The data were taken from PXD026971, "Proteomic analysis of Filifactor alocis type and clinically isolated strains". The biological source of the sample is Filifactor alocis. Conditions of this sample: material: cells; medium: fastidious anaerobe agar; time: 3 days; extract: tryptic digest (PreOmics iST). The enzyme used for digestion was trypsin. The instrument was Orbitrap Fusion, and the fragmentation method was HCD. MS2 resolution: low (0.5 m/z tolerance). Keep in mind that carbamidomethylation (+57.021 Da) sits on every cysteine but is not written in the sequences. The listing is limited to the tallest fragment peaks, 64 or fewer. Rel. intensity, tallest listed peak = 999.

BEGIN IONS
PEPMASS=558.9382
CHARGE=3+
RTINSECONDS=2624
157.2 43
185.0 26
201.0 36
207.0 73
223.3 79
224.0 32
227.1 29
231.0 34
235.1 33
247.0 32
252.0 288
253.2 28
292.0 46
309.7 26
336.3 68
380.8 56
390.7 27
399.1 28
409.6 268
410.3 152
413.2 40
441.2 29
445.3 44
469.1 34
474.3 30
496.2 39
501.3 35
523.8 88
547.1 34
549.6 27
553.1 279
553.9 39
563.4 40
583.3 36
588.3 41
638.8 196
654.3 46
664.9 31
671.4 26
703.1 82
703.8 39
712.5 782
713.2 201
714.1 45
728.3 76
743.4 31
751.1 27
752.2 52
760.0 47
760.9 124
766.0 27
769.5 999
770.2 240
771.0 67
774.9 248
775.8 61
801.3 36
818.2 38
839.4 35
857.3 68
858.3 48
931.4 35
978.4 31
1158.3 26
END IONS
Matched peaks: 445.3 [y3], 671.4 [y5], 818.2 [y6], 409.6 [y6^2+], 474.3 [y7^2+], 523.8 [y8^2+], 588.3 [y9^2+], 638.8 [y10^2+], 712.5 [y11^2+], 769.5 [y12^2+], 252.0 [b2], 399.1 [b3], 728.3 [b6], 857.3 [b7], 235.1 [b2-NH3], 553.1 [parent-H2O^3+], 858.3 [b7 isotope]
Sequence: HNFTEVEFPENRR
Estimated probability: 0.99
Modifications: none
Chemical formula: C73H107N23O23
Precursor error: +1.0 ppm
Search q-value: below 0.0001
Protein match: Rubredoxin (HMPREF0389_01462, D6GTM4)
Position in protein: 631-643
Protein's organism: Filifactor alocis
Neutral mass: 1673.793 Da
Residues the ladder does not order: P9-E10, N11-R13